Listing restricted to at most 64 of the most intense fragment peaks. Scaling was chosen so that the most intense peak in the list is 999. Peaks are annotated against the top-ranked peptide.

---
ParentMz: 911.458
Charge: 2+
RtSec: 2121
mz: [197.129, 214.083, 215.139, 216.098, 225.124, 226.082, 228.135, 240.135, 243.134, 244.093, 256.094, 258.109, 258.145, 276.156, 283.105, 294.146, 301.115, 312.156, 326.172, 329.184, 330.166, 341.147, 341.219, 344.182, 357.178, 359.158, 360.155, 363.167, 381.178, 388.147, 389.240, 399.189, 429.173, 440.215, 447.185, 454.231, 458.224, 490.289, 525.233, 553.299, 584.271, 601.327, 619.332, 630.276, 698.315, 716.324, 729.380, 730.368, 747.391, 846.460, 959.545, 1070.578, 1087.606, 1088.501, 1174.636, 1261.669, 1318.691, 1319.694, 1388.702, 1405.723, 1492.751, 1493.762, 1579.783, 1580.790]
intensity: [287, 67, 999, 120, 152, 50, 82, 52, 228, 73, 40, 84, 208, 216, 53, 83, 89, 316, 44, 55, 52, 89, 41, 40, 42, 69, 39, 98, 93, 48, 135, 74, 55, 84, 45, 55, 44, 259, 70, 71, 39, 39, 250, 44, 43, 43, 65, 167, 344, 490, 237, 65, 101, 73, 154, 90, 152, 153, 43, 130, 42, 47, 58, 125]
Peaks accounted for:
  276.16 y2 +EK
  389.24 y3 +I
  490.29 y4 +T
  619.33 y5 +E
  747.39 y6 +Q
  846.46 y7 +V
  959.55 y8 +I
  1087.61 y9 +Q
  1174.64 y10 +S
  1261.67 y11 +S
  1318.69 y12 +G
  1405.72 y13 +S
  1492.75 y14 +S
  1579.78 y15 +S
  243.13 b2 +EI
  330.17 b3 +S
  258.15 y2-H2O
  601.33 y5-H2O
  729.38 y6-H2O
  730.37 y6-NH3
  1070.58 y9-NH3
  1388.70 y13-NH3
  225.12 b2-H2O
  312.16 b3-H2O
  399.19 b4-H2O
  630.28 b7-H2O
  215.14 a2
  216.10 int. SQ
  228.14 int. VQ
  258.11 int. QE
  326.17 int. ETI-H2O
  329.18 int. SQI
  341.15 int. QET-H2O
  341.22 int. QIV
  344.18 int. ETI
  357.18 int. VQE
  359.16 int. QET
  360.16 int. GSSQ
  458.22 int. VQET
  1319.69 y12 iso1
  1493.76 y14 iso1
Top hit: EISSSGSSQIVQETIEK
How sure: 99%
Modified residues: none
Calculated monoisotopic mass: 1820.9004 Da
Intensity explained: 78%
Cleavages seen: 14 of 16
Protein's organism: Chlorobaculum tepidum
Order taken from the database: E1-I2, E16-K17

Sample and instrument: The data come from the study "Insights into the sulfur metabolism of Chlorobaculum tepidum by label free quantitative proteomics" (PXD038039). Species: Chlorobaculum tepidum TLS. Sample details: material: extracellular sulfur globules; time: 40 hours post incubation. Protein digestion was performed with trypsin. Note that fragmentation was by HCD.